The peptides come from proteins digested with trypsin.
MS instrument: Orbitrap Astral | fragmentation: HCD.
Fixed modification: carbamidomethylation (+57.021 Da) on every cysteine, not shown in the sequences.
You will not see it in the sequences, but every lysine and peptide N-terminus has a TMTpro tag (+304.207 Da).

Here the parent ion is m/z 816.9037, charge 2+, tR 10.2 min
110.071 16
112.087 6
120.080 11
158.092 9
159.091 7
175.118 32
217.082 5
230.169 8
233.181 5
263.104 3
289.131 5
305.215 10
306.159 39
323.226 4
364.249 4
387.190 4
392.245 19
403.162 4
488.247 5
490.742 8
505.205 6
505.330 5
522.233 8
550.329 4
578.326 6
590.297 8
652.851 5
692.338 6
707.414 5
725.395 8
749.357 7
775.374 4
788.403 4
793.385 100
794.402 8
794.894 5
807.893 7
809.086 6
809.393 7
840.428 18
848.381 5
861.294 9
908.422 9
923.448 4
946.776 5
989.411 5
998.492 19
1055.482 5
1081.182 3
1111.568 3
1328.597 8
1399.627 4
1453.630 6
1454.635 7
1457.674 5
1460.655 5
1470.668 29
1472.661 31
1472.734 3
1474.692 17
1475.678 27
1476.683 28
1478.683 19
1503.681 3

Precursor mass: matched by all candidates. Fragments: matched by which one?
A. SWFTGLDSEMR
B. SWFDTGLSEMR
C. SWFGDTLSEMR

B
Matched b and y ions: 9 for A, 13 for B and 10 for C.

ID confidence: very strong
Labelled peaks: 175.12 y1, 306.16 y2, 522.23 y4, 692.34 y6, 793.39 y7, 908.42 y8, 1055.48 y9, 392.25 b1, 578.33 b2, 725.40 b3, 840.43 b4, 998.49 b6, 1111.57 b7, 158.09 y1-NH3, 289.13 y2-NH3, 505.21 y4-NH3, 775.37 y7-H2O, 923.45 b5-H2O, 364.25 a1, 550.33 a2, 807.89 p-H2O²⁺, 217.08 internal-DT, 263.10 internal-FD, 387.19 internal-DTGL, 112.09 Imm-R-NH3, 120.08 Imm-F, 159.09 Imm-W, 305.22 tag ion